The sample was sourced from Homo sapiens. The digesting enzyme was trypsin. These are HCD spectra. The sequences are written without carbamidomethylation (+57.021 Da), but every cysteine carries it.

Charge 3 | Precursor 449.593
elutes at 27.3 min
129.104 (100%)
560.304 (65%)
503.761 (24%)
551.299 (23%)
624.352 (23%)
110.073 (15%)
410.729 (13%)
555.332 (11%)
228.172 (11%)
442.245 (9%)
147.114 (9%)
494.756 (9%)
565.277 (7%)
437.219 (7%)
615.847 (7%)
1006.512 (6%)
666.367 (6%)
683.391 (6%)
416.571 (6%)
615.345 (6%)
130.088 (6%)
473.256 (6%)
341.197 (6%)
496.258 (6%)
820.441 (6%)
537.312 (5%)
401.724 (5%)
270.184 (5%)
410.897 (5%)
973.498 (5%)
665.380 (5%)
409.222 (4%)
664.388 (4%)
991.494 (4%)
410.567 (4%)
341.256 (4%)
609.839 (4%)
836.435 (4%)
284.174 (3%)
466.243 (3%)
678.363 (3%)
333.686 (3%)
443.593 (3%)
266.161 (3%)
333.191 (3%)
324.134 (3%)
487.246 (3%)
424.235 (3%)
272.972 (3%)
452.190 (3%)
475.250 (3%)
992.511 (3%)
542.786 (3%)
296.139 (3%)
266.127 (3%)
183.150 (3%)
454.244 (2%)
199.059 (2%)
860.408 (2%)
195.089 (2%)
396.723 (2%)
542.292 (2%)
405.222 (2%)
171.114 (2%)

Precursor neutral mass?
1345.757 Da, obtained as 3 × (m/z − 1.00728).

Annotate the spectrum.
y(1) +K = 147.114, y(2) +H = 284.174, y(3) +G = 341.197, y(4) +T = 442.245, y(5) +L = 555.332, y(6) +Q = 683.391, y(7) +H = 820.441, y(7)++ = 410.729, y(8)++ +E = 475.250, y(9) +G = 1006.512, y(9)++ = 503.761, y(10)++ +I = 560.304, y(11)++ +K = 624.352, y(11)+++ = 416.571, b(2) +VK = 228.172, b(3) +I = 341.256, b(6) +GEH = 664.388, b(7)++ +Q = 396.723, y(1)-H2O = 129.104, y(1)-NH3 = 130.088, y(2)-H2O = 266.161, y(4)-H2O = 424.235, y(5)-H2O = 537.312, y(6)-H2O = 665.380, y(6)-NH3 = 666.367, y(6)-H2O++ = 333.191, y(6)-NH3++ = 333.686, y(7)-H2O++ = 401.724, y(8)-H2O++ = 466.243, y(9)-H2O++ = 494.756, y(10)-H2O++ = 551.299, y(11)-H2O++ = 615.345, y(11)-NH3++ = 615.847, precursor-H2O+++ = 443.593, IG internal = 171.114, GH internal = 195.089, HQ internal = 266.127, TGH internal = 296.139, GEH internal = 324.134, LTGH internal = 409.222, IGEH internal = 437.219, GEHQ internal = 452.190, imm(H) = 110.073

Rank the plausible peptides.
#1 VKIGEHQLTGHK | near certain, 99%